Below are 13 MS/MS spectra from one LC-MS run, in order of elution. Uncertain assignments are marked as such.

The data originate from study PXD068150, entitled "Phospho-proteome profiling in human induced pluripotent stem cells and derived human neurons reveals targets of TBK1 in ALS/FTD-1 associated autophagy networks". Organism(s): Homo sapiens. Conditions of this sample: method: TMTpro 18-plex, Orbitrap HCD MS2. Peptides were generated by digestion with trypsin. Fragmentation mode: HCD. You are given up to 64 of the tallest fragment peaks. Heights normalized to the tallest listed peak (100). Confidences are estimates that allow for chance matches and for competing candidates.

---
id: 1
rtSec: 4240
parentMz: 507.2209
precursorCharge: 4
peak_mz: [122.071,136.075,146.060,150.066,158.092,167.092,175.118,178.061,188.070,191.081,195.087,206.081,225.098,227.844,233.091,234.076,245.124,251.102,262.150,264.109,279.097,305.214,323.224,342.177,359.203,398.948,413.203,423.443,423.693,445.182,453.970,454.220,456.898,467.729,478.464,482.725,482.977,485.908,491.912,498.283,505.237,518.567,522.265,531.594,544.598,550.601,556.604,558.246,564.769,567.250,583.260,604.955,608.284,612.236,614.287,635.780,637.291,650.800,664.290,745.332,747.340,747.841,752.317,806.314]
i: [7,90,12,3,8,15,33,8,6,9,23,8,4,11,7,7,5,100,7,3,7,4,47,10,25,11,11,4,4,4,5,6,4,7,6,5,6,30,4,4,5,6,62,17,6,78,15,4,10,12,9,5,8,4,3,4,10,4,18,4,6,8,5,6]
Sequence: (tmtpro)-DYGHS(ph)SSRDDYPSR
Conf.: long shot, 35%
Close rivals: (tmtpro)-DY(ph)GHSSSRDDYPSR (long shot, 25%); (tmtpro)-DYGHSS(ph)SRDDYPSR (long shot, 20%); (tmtpro)-DYGHSSS(ph)RDDYPSR (long shot, 10%)
The peaks do not settle the modification site.
What each peak is, taking the likeliest candidate:
mz,ion
136.075,Y immonium
158.092,y1-NH3
175.118,y1
245.124,y2-NH3
262.150,y2
305.214,cleaved tag
342.177,y3-NH3
359.203,y3
482.725,prec-H3PO4^4+
482.977,prec-H3PO4^4+ iso1
505.237,y4-NH3
522.265,y4
637.291,y5
752.317,y6

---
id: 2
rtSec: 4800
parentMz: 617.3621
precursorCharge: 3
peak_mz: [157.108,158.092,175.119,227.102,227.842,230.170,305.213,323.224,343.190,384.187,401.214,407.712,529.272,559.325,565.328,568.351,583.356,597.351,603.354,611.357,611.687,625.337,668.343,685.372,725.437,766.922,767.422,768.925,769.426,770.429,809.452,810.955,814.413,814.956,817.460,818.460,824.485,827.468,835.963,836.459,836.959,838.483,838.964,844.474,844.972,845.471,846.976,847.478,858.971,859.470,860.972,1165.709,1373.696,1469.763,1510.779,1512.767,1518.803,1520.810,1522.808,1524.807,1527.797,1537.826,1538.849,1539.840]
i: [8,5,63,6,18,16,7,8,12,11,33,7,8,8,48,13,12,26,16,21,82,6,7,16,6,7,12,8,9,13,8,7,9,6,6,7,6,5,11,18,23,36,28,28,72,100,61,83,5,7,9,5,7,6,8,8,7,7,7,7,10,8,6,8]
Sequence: (tmtpro)-GK(tmtpro)LEEQRPER
Conf.: very likely, 90%
Close rivals: none
Modified residues: a TMTpro tag on the N-terminus and a TMTpro tag on K2
Theoretical neutral mass: 1849.0667 Da
Order taken from the database: G1-E4, Q6-R7, P8-E9
What each peak is:
mz,ion
157.108,y1-H2O
158.092,y1-NH3
175.119,y1
305.213,cleaved tag
343.190,y5^2+
384.187,y3-NH3
401.214,y3
407.712,y6^2+
583.356,b5^2+
611.357,prec-H2O^3+
611.687,prec-NH3^3+
668.343,y5-NH3
685.372,y5
725.437,b7^2+
814.413,y6
838.483,b9^2+
1165.709,b5

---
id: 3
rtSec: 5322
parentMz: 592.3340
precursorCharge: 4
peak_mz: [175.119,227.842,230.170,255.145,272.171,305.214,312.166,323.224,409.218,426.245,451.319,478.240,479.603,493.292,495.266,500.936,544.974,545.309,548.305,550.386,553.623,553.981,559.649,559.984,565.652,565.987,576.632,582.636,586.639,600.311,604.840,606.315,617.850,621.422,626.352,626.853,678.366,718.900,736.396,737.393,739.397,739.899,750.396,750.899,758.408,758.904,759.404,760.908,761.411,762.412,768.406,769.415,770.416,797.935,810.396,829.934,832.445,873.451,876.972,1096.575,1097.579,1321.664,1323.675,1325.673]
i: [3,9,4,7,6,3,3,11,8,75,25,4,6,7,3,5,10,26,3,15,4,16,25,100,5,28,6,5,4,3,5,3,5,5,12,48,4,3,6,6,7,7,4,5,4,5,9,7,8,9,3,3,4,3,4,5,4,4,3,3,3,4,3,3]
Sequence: (tmtpro)-RK(tmtpro)M(ox)DETDASSAVK(tmtpro)
Conf.: very likely, 90%
Close rivals: none
Modified residues: a TMTpro tag on the N-terminus, a TMTpro tag on K2, oxidation on M3 and a TMTpro tag on K13
Theoretical neutral mass: 2365.3093 Da
Order taken from the database: R1-D7, A8-S9
What each peak is:
mz,ion
305.214,cleaved tag
451.319,y1
500.936,b7^3+
550.386,y2
553.623,b9^3+
582.636,b10^3+
621.422,y3
750.899,b7^2+
829.934,b9^2+
873.451,b10^2+

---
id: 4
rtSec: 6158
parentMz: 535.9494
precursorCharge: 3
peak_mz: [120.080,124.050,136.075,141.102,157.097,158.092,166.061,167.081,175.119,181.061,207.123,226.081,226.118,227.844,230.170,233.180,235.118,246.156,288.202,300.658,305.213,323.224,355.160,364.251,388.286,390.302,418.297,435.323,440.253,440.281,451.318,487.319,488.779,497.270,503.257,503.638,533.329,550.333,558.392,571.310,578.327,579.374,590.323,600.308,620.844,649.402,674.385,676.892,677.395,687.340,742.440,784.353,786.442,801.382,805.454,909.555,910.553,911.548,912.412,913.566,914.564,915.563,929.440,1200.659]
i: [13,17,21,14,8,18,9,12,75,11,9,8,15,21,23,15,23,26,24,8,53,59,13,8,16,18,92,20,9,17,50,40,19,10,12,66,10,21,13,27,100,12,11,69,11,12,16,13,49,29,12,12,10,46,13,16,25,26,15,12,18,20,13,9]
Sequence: (tmtpro)-LC(cam)VQNSPQEAR
Conf.: near certain, 99%
Close rivals: none
Modified residues: a TMTpro tag on the N-terminus and carbamidomethylation on C2
Theoretical neutral mass: 1604.8265 Da
Order taken from the database: Q8-E9
What each peak is:
mz,ion
158.092,y1-NH3
175.119,y1
226.118,int PQ
246.156,y2
300.658,y5^2+
305.213,cleaved tag
355.160,int PQE
390.302,a1
418.297,b1
503.257,y4
550.333,a2
578.327,b2
600.308,y5
649.402,a3
677.395,b3
687.340,y6
784.353,y7-NH3
801.382,y7
805.454,b4
912.412,y8-NH3
929.440,y8

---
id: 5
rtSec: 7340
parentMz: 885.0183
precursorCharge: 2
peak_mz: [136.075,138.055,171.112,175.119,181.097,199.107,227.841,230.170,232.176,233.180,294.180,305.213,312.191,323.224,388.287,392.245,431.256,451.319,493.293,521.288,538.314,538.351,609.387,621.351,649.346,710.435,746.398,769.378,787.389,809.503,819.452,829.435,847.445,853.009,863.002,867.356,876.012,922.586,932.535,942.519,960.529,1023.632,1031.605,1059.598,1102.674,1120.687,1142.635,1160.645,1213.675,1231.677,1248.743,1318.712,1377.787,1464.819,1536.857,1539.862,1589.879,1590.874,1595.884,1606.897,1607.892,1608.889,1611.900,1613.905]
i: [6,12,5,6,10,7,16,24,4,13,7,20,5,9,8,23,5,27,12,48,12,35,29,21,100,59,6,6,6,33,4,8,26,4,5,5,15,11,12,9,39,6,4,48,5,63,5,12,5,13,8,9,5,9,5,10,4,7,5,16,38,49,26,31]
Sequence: (tmtpro)-SEQPTLVTASK(tmtpro)
Conf.: near certain, 99%
Close rivals: none
Modified residues: a TMTpro tag on the N-terminus and a TMTpro tag on K11
Theoretical neutral mass: 1768.0228 Da
Order taken from the database: none
What each peak is:
mz,ion
171.112,int PT-CO
181.097,int PT-H2O
199.107,int PT
294.180,int PTL-H2O
305.213,cleaved tag
312.191,int PTL
392.245,b1
451.319,y1
493.293,a2
521.288,b2
538.351,y2
609.387,y3
621.351,a3
649.346,b3
710.435,y4
746.398,b4
809.503,y5
819.452,a5
829.435,b5-H2O
847.445,b5
876.012,prec-H2O^2+
922.586,y6
932.535,a6
942.519,b6-H2O
960.529,b6
1023.632,y7
1031.605,a7
1059.598,b7
1102.674,y8-H2O
1120.687,y8
1142.635,b8-H2O
1160.645,b8
1213.675,b9-H2O
1231.677,b9
1248.743,y9
1318.712,b10
1377.787,y10

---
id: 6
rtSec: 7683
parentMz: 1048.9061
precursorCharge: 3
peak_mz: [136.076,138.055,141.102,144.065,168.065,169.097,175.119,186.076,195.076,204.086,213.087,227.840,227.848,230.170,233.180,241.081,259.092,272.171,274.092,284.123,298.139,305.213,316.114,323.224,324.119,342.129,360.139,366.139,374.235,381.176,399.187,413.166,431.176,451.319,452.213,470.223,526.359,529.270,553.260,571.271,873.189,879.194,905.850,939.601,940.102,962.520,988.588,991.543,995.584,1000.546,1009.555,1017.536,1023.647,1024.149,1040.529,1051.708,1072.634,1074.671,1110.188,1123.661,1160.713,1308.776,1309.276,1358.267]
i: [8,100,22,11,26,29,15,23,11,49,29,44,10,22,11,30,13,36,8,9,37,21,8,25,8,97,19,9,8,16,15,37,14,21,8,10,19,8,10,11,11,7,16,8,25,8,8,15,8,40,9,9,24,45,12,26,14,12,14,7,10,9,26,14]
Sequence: (ac)-SETAPAETATPAPVEK(tmtpro)S(ph)PAK(tmtpro)K(tmtpro)
Conf.: very likely, 90%
Close rivals: none
Modified residues: acetylation on the N-terminus, a TMTpro tag on K16, phosphorylation on S17, a TMTpro tag on K20 and a TMTpro tag on K21
Theoretical neutral mass: 3143.6937 Da
Order taken from the database: S1-E2, P5-T10, P11-A12, P13-S17, P18-K20
What each peak is:
mz,ion
241.081,b2-H2O
259.092,b2
298.139,int PAE
305.213,cleaved tag
342.129,b3-H2O
360.139,b3
399.187,int ETAP
413.166,b4-H2O
431.176,b4
451.319,y1
470.223,int PAETA
526.359,y4^2+
571.271,int PAETAT
939.601,y9-H3PO4^2+
988.588,y9^2+
1023.647,y11-H3PO4^2+
1024.149,y11-H3PO4^2+ iso1
1051.708,y4
1072.634,y11^2+
1308.776,y17-H3PO4^2+
1309.276,y17-H3PO4^2+ iso1

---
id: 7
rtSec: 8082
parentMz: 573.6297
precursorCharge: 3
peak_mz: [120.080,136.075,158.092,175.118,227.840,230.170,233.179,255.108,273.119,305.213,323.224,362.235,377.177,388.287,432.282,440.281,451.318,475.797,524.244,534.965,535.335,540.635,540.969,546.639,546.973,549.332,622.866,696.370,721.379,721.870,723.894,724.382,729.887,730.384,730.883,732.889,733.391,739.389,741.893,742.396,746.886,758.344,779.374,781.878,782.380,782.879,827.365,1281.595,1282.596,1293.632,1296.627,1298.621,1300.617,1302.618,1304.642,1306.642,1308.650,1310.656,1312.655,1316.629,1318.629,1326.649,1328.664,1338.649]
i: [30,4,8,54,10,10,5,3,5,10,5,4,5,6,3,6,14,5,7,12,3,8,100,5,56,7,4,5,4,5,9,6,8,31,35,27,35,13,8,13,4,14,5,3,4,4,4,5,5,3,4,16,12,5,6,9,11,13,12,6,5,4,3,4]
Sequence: (tmtpro)-GK(tmtpro)S(ph)SFFSDR
Conf.: near certain, 99%
Close rivals: none
Modified residues: a TMTpro tag on the N-terminus, a TMTpro tag on K2 and phosphorylation on S3
Theoretical neutral mass: 1717.8686 Da
Order taken from the database: K2-S3, S4-F5, S7-D8
What each peak is:
mz,ion
120.080,F immonium
158.092,y1-NH3
175.118,y1
273.119,y2-NH3
305.213,cleaved tag
362.235,b1
377.177,y3
432.282,b3-H3PO4^2+
475.797,b4-H3PO4^2+
524.244,y4
540.969,prec-H3PO4^3+
549.332,b5-H3PO4^2+
622.866,b6-H3PO4^2+
723.894,b8-H3PO4^2+
758.344,y6
827.365,y7-H3PO4

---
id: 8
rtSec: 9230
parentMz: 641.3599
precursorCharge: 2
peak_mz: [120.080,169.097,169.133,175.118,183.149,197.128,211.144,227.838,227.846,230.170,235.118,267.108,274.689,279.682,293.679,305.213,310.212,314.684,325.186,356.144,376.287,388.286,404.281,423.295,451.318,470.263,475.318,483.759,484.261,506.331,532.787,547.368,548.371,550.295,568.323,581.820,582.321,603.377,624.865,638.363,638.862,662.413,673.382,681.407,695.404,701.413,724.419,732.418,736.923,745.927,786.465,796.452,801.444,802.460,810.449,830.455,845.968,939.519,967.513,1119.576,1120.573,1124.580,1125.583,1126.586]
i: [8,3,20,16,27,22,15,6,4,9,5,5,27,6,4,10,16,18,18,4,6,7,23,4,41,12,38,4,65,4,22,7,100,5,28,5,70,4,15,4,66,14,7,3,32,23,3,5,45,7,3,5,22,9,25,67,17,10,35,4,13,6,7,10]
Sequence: (tmtpro)-GLQEFLDR
Conf.: very likely, 90%
Close rivals: none
Modified residues: a TMTpro tag on the N-terminus
Theoretical neutral mass: 1280.7049 Da
Order taken from the database: G1-L2, F5-D7
What each peak is:
mz,ion
120.080,F immonium
175.118,y1
305.213,cleaved tag
475.318,b2
550.295,y4
603.377,b3
732.418,b4

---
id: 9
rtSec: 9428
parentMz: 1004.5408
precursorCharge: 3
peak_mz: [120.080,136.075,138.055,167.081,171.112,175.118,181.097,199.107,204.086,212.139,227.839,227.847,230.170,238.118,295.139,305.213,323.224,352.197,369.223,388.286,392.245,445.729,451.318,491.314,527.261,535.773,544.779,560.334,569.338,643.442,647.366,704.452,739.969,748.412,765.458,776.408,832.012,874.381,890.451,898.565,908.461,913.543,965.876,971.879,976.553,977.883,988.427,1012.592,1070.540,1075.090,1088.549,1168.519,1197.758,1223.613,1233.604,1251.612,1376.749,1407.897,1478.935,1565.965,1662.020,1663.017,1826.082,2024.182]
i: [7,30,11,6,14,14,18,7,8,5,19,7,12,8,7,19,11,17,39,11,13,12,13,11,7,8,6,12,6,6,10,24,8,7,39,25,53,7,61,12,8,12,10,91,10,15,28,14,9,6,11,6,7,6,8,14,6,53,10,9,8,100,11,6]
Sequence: (tmtpro)-SVS(ph)SENPTYPSAPLK(tmtpro)PVTVPPR
Conf.: likely, 70%
Close rivals: (tmtpro)-SVSS(ph)ENPTYPSAPLK(tmtpro)PVTVPPR (long shot, 25%)
The peaks do not settle the modification site.
What each peak is, taking the likeliest candidate:
mz,ion
136.075,Y immonium
171.112,int PT-CO
175.118,y1
181.097,int PT-H2O
199.107,int PT
305.213,cleaved tag
352.197,y3-NH3
369.223,y3
392.245,b1
491.314,b2
560.334,b3-H3PO4
569.338,y5
643.442,int PLK(tmtpro)
647.366,b4-H3PO4
704.452,y10^2+
739.969,y11^2+
765.458,y7
776.408,b5-H3PO4
832.012,y13^2+
874.381,b5
890.451,b6-H3PO4
898.565,int PSAPLK(tmtpro)
913.543,y14^2+
971.879,prec-H3PO4^3+
988.427,b6
1012.592,y16^2+
1075.090,b15-H3PO4^2+
1088.549,b8-H3PO4
1168.519,b8-H2O
1197.758,y8
1251.612,b9-H3PO4
1407.897,y10
1478.935,y11
1565.965,y12
1663.017,y13
1826.082,y14
2024.182,y16

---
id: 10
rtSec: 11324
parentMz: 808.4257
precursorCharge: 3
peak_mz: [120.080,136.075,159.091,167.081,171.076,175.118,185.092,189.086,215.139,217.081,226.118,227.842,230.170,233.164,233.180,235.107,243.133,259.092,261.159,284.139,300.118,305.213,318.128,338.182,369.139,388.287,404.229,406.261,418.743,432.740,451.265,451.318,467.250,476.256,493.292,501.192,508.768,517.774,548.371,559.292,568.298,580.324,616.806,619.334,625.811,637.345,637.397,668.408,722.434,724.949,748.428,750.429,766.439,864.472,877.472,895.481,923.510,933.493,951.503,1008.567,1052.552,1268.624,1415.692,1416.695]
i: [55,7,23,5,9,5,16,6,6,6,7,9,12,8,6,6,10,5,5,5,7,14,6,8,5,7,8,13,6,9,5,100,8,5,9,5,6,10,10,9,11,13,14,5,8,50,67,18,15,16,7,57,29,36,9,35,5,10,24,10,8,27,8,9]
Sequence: (tmtpro)-TSSGLGGSTTDFLEEWK(tmtpro)
Conf.: near certain, 99%
Close rivals: none
Modified residues: a TMTpro tag on the N-terminus and a TMTpro tag on K17
Theoretical neutral mass: 2422.2513 Da
Order taken from the database: T10-D11
What each peak is:
mz,ion
120.080,F immonium
159.091,W immonium
171.076,int ST-H2O
189.086,int ST
215.139,int LE-CO
217.081,int TD
233.164,int FL-CO
243.133,int LE
259.092,int EE
261.159,int FL
300.118,int TTD-H2O
305.213,cleaved tag
318.128,int TTD
406.261,b1
451.318,y1
493.292,b2
580.324,b3
619.334,b4-H2O
637.345,b4
637.397,y2
722.434,a5
748.428,y3-H2O
750.429,b5
766.439,y3
864.472,b7
877.472,y4-H2O
895.481,y4
923.510,a8
933.493,b8-H2O
951.503,b8
1008.567,y5
1052.552,b9
1268.624,b11
1415.692,b12
1416.695,b12 iso1

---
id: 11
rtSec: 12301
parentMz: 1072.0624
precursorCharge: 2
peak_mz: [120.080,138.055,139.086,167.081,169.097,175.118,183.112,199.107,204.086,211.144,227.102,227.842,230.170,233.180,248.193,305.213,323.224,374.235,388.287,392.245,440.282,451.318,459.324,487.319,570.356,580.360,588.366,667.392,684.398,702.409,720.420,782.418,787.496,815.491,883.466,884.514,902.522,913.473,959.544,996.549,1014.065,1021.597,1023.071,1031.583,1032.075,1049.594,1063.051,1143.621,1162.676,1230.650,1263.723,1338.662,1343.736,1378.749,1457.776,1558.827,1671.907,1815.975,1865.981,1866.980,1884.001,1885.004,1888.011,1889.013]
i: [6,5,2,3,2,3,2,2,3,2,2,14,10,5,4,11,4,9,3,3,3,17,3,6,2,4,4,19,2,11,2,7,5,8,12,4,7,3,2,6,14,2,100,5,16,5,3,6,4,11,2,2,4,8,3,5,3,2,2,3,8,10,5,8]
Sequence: (tmtpro)-S(ph)LTNLSFLTDSEK(tmtpro)
Conf.: near certain, 98%
Close rivals: none
Modified residues: a TMTpro tag on the N-terminus, phosphorylation on S1 and a TMTpro tag on K13
Theoretical neutral mass: 2142.1107 Da
Order taken from the database: none
What each peak is:
mz,ion
120.080,F immonium
305.213,cleaved tag
451.318,y1
487.319,b2-H3PO4
580.360,y2
588.366,b3-H3PO4
667.392,y3
702.409,b4-H3PO4
782.418,y4
815.491,b5-H3PO4
883.466,y5
902.522,b6-H3PO4
913.473,b5
996.549,y6
1023.071,prec-H3PO4^2+
1049.594,b7-H3PO4
1063.051,prec-H2O^2+
1143.621,y7
1162.676,b8-H3PO4
1230.650,y8
1263.723,b9-H3PO4
1343.736,y9
1378.749,b10-H3PO4
1457.776,y10
1558.827,y11
1671.907,y12

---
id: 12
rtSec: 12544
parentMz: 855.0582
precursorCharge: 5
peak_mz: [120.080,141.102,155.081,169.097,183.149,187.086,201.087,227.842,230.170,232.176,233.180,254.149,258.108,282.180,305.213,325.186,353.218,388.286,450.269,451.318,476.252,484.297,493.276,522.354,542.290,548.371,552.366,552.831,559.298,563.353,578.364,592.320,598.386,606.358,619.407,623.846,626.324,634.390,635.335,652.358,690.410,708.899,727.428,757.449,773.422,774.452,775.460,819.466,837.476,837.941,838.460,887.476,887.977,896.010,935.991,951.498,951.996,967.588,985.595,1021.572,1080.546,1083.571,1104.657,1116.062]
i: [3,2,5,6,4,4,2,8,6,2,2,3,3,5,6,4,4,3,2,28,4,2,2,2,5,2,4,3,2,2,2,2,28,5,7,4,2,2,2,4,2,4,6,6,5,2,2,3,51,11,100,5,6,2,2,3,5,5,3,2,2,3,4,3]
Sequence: (tmtpro)-HQYFAPVVGLEEVEAEGAPGVAPALPALAPLSS(ph)PAK(tmtpro)
Conf.: likely, 70%
Close rivals: (tmtpro)-HQYFAPVVGLEEVEAEGAPGVAPALPALAPLS(ph)SPAK(tmtpro) (long shot, 20%)
The peaks do not settle the modification site.
What each peak is, taking the likeliest candidate:
mz,ion
120.080,F immonium
254.149,int PGV
258.108,int AEG
282.180,int PAL
305.213,cleaved tag
325.186,int APGV
353.218,int PVVG
450.269,int PALPA
451.318,y1
476.252,b5^2+
493.276,int PGVAPA
522.354,y2
542.290,y7^2+
563.353,int PALPAL
619.407,y3
623.846,b8^2+
652.358,b9^2+
708.899,b10^2+
773.422,b11^2+
775.460,y5-H3PO4
837.941,b12^2+
887.476,b13^2+
887.977,b13^2+ iso1
951.498,b5
951.996,b14^2+
985.595,y7-H3PO4
1080.546,b17^2+
1083.571,y7
1116.062,b18^2+

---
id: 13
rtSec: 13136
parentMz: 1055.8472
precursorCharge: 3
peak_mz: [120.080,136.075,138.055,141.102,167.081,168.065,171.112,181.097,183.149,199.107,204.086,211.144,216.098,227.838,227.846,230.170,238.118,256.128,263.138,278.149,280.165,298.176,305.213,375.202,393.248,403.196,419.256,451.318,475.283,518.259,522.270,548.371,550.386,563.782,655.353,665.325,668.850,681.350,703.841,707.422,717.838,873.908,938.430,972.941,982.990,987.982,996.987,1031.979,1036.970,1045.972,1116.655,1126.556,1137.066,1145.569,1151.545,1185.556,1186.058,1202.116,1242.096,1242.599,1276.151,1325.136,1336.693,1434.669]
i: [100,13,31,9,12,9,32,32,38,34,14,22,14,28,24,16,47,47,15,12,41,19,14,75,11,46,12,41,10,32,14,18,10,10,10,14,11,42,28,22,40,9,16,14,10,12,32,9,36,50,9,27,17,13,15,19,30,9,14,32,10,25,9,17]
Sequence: (tmtpro)-NFDGYRS(ph)PLPTNESQPLSLFPTGFP
Conf.: very likely, 90%
Close rivals: none
Modified residues: a TMTpro tag on the N-terminus and phosphorylation on S7
Theoretical neutral mass: 3164.5181 Da
Order taken from the database: F2-D3, G4-L9, P10-N12, S14-Q15, P16-L19, P21-G23, F24-P25
What each peak is:
mz,ion
120.080,F immonium
136.075,Y immonium
171.112,int PT-CO
181.097,int PT-H2O
183.149,int PL-CO
199.107,int PT
211.144,int PL
216.098,int TN
238.118,int PTG-H2O
256.128,int PTG
263.138,y2
280.165,int PLS-H2O
298.176,int PLS
305.213,cleaved tag
403.196,y4-H2O
419.256,b1
518.259,y5
563.782,b7-H3PO4^2+
665.325,y6
668.850,b9-H3PO4^2+
681.350,b3
717.838,b9^2+
873.908,b12^2+
938.430,b13^2+
972.941,b14-H2O^2+
996.987,b15-H3PO4^2+
1036.970,b15-H2O^2+
1045.972,b15^2+
1126.556,b7-H3PO4
1145.569,b18-H3PO4^2+
1185.556,b18-H2O^2+
1186.058,b18-H2O^2+ iso1
1202.116,b19-H3PO4^2+
1242.096,b19-H2O^2+
1242.599,b19-H2O^2+ iso1
1325.136,y24-H3PO4^2+
1336.693,b9-H3PO4
1434.669,b9